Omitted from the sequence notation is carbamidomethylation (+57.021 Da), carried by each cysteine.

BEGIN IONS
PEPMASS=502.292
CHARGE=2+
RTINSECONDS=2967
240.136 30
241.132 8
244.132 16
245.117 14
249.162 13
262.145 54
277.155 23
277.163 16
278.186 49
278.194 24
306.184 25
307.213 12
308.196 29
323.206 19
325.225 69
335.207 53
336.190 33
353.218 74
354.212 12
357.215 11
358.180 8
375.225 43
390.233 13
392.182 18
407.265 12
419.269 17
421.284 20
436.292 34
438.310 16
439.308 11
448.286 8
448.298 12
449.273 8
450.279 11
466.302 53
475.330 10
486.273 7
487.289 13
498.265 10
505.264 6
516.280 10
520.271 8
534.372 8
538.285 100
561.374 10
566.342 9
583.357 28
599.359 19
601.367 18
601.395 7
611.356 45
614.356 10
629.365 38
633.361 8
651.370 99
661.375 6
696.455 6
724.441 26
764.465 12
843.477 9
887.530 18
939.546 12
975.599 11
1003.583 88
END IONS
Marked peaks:
* 375.225 = y3 +LDK
* 538.285 = y4 +Y
* 651.370 = y5 +L
* 764.465 = y6 +I
* 240.136 = b3 +GS[Dehydrated]L
* 353.218 = b4 +I
* 466.302 = b5 +L
* 629.365 = b6 +Y
* 244.132 = y2-H2O
* 245.117 = y2-NH3
* 357.215 = y3-H2O
* 520.271 = y4-H2O
* 633.361 = y5-H2O
* 335.207 = b4-H2O
* 448.286 = b5-H2O
* 611.356 = b6-H2O
* 724.441 = b7-H2O
* 325.225 = a4
* 438.310 = a5
* 601.367 = a6
* 1003.583 = prec
* 249.162 = LY-CO internal
* 277.155 = LY internal
* 392.182 = YLD internal
* 505.264 = LYLD internal
Best candidate: GS[Dehydrated]LILYLDK
Posterior probability: 0.85
Not ruled out: other 0.15
Elemental formula: C48H78N10O13
Theoretical neutral mass: 1002.5750 Da
Backbone bonds with an ion: 4 of 8
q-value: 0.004
Measured neutral mass: 1002.569 Da
Residues whose order the peaks leave open: G1-L3, L7-K9

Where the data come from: Digestion of the proteins employed trypsin. The peptides were measured on timsTOF Pro.